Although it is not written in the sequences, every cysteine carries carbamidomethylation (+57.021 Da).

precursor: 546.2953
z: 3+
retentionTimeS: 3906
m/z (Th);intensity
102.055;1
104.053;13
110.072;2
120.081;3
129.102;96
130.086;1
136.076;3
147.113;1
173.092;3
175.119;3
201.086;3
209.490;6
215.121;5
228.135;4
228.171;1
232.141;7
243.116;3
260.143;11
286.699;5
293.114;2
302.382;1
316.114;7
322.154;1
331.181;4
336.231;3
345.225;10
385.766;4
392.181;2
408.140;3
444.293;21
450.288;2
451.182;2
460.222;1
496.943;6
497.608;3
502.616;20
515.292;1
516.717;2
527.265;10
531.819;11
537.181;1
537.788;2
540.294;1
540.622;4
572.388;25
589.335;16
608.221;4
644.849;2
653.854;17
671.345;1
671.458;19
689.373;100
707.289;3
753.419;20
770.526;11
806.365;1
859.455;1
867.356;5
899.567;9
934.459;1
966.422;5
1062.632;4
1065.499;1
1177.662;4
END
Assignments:
- 175.119: y1
- 232.141: y2
- 345.225: y3
- 444.293: y4
- 572.388: y5
- 286.699: y5++
- 671.458: y6
- 336.231: y6++
- 770.526: y7
- 385.766: y7++
- 899.567: y8
- 450.288: y8++
- 1062.632: y9
- 531.819: y9++
- 1177.662: y10
- 589.335: y10++
- 653.854: y11++
- 689.373: y12++
- 753.419: y13++
- 502.616: y13+++
- 260.143: b2
- 331.181: b3
- 460.222: b4
- 867.356: b7
- 966.422: b8
- 1065.499: b9
- 644.849: y11-H2O++
- 243.116: b2-NH3
- 540.294: precursor-H2O+++
- 540.622: precursor-NH3+++
- 173.092: int AE-CO
- 201.086: int AE
- 228.171: int VK
- 293.114: int YE
- 316.114: int AED
- 392.181: int YEV
- 408.140: int EDY
- 537.181: int EDYE
- 102.055: Imm-E
- 104.053: Imm-M
- 136.076: Imm-Y
Candidate sequences:
#1 MKAEDYEVVKVIGR [99%]
Molecular formula: C72H121N19O22S | Theoretical neutral mass: 1635.8654 Da | Source protein: Rho-associated protein kinase 1 (ROCK1, Q13464) | Organism: Homo sapiens

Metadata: The material is from Homo sapiens. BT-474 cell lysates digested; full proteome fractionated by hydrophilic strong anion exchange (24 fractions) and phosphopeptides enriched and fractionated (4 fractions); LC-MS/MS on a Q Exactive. Recorded for this sample: material: cultured breast cancer cells. The proteins were cleaved with trypsin. Fragment ions were generated by HCD.